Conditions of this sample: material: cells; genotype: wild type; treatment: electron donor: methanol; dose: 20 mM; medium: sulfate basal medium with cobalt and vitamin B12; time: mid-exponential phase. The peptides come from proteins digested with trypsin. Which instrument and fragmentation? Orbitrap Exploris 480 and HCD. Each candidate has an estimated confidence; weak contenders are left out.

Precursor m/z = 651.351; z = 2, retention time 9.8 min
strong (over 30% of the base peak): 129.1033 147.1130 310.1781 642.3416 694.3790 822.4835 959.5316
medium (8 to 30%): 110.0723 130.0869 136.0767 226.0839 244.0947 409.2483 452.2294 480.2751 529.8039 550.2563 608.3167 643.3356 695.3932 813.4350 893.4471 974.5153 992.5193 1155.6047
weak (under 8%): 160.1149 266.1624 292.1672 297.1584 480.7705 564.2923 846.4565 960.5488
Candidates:
1. ENVHKGVEVYK - firm, 99%
PTMs: none | Intensity explained: 85% | Precursor neutral mass: 1300.687 Da | Peptide ends: one end was not made by the enzyme | Stretches of unproven order: E1-N2, G6-E8
What each peak is: immonium H 110.0723; y1-18 129.1033; y1-17 130.0869; immonium Y 136.0767; y1 147.1130; b2-18 226.0839; b2 244.0947; HK internal 266.1624; y2-18 292.1672; y2 310.1781; y3 409.2483; y8^2+ 480.2751; y9^2+ 529.8039; b5 608.3167; p-18^2+ 642.3416; y6 694.3790; y7 822.4835; b8 893.4471; y8 959.5316; b9-18 974.5153; b9 992.5193; y10-17 1155.6047